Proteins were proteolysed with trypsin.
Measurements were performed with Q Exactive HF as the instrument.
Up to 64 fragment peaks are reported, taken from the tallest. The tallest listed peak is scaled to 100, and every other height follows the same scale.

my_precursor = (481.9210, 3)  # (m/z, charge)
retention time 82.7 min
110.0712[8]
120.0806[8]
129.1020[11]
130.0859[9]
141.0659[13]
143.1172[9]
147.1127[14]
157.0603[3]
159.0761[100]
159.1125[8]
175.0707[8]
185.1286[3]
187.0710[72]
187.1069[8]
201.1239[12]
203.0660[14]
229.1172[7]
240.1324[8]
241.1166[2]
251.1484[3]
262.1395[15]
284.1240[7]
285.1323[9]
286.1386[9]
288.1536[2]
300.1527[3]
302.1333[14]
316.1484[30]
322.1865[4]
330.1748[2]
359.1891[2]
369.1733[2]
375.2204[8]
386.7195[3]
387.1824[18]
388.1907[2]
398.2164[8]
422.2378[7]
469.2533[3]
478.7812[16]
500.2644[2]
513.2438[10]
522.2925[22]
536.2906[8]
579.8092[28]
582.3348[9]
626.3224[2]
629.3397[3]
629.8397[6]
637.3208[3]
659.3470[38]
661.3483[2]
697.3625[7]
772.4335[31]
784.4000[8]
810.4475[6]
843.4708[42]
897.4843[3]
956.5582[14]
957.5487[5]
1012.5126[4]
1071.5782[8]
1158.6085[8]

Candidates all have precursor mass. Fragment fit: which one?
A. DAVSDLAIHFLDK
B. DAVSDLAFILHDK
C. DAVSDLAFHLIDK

(A)
Looking at matched b and y ions, we get 19 for A, 15 for B and 16 for C.

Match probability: 99%
Peak identities:
- 159.0761: a2
- 187.0710: b2
- 843.4708: y7
- 659.3470: y5
- 772.4335: y6
- 316.1484: int. SDL
- 579.8092: y10²⁺
- 522.2925: y4
- 478.7812: y8²⁺
- 262.1395: y2
- 302.1333: int. VSD
- 203.0660: int. SD
- 956.5582: y8
- 147.1127: y1
- 201.1239: int. DL-CO
- 129.1020: y1-H2O
- 513.2438: int. HFLD
- 130.0859: y1-NH3
- 286.1386: b3
- 285.1323: int. HF
- 110.0712: Imm-H
- 375.2204: y3
- 398.2164: int. IHF
- 120.0806: Imm-F
- 175.0707: int. SD-CO
- 159.1125: int. VS-CO
- 1071.5782: y9
- 187.1069: int. VS
- 536.2906: y9²⁺
- 1158.6085: y10
- 422.2378: y7²⁺
- 229.1172: int. DL
- 284.1240: int. VSD-H2O
- 322.1865: int. AIH
- 386.7195: y6²⁺
- 300.1527: int. DLA
- 629.3397: y11²⁺
- 469.2533: int. AIHF
- 185.1286: int. LA
- 251.1484: int. IH
- 330.1748: y5²⁺